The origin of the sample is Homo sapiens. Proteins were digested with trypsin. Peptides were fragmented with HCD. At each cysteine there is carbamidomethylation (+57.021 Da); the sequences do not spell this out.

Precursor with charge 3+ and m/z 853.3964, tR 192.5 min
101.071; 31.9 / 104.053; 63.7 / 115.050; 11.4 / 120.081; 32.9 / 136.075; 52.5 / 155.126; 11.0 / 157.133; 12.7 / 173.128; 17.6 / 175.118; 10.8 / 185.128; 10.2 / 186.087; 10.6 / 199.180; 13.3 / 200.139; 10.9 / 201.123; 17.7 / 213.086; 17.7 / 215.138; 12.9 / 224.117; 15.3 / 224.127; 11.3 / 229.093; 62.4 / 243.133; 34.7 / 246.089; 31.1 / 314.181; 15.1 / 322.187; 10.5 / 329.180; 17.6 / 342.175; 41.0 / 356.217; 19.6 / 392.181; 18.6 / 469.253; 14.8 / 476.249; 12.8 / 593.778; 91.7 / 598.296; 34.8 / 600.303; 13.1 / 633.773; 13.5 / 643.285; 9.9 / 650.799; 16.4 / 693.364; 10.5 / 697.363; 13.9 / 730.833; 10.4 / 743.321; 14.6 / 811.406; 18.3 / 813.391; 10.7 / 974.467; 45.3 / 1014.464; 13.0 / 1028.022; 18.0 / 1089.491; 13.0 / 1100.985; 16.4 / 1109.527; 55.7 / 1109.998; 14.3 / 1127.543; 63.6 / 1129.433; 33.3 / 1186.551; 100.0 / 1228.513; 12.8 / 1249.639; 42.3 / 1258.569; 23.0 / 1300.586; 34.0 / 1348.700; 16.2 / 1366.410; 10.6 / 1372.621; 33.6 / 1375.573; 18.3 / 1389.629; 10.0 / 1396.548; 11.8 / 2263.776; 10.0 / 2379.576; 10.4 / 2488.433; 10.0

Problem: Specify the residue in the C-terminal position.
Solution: It is arginine (R).

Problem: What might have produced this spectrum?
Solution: [Carbamyl]-ANIVAYHDSIMNPDYNVEFFR
How sure: very strong, 99%

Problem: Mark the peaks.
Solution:
- y9, 1186.551
- y9++, 593.778
- imm(M), 104.053
- b10, 1127.543
- b2, 229.093
- b10-H2O, 1109.527
- imm(Y), 136.075
- y7, 974.467
- b3, 342.175
- y4, 598.296
- y10, 1300.586
- b12, 1372.621
- imm(F), 120.081
- internal-MN, 246.089
- b11, 1258.569
- y6, 811.406
- internal-PD, 213.086
- internal-SI, 201.123
- internal-SI-CO, 173.128
- y10++, 650.799
- a3, 314.181
- y3, 469.253
- b19-H2O++, 1109.998
- y5, 697.363
- b9, 1014.464
- y8, 1089.491
- b1, 115.050
- y1, 175.118
- y2, 322.187

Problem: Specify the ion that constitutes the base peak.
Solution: m/z 1186.551 is y9: the last 9 residues (PDYNVEFFR), charge 1+.

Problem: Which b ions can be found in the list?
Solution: b1, b2, b3, b9, b10, b11 and b12.

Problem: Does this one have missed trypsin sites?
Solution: The peptide contains none.